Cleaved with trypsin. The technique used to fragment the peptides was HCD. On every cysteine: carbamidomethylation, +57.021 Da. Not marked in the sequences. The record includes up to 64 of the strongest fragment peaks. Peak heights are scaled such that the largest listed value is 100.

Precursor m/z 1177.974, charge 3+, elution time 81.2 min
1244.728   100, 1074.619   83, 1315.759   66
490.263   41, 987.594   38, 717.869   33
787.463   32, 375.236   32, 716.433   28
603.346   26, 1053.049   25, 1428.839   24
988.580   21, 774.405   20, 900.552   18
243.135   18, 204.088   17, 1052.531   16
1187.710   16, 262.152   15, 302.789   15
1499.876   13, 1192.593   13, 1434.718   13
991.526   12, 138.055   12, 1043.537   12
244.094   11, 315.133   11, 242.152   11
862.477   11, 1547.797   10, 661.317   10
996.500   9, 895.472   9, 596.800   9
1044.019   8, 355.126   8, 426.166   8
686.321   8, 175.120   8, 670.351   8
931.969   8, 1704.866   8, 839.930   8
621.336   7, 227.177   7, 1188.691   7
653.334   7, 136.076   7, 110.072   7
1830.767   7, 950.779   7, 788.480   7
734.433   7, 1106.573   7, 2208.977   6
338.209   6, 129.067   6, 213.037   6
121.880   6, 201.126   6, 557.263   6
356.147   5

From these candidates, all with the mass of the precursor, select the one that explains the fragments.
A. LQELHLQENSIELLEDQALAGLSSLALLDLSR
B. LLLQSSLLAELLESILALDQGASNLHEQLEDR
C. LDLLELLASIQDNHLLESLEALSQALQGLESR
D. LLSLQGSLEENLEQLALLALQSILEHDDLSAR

LQELHLQENSIELLEDQALAGLSSLALLDLSR, option A. b and y ions matched to peaks: 29 for A, 2 for B, 2 for C and 2 for D.

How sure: high, 99%
Fragment assignments: 110.072 is H immonium, 129.067 is internal-AG, 175.120 is y1, 227.177 is internal-LL, 242.152 is b2, 243.135 is internal-EL, 244.094 is internal-EN, 262.152 is y2, 315.133 is internal-DQA, 375.236 is y3, 490.263 is y4, 596.800 is b10++, 603.346 is y5, 621.336 is b5, 653.334 is b11++, 716.433 is y6, 717.869 is b12++, 734.433 is b6, 774.405 is b13++, 787.463 is y7, 862.477 is b7, 895.472 is b15++, 900.552 is y8, 987.594 is y9, 991.526 is b8, 1043.537 is b18-H2O++, 1044.019 is b18-NH3++, 1052.531 is b18++, 1074.619 is y10, 1187.710 is y11, 1192.593 is b10, 1244.728 is y12, 1315.759 is y13, 1428.839 is y14, 1434.718 is b12, 1499.876 is y15, 1547.797 is b13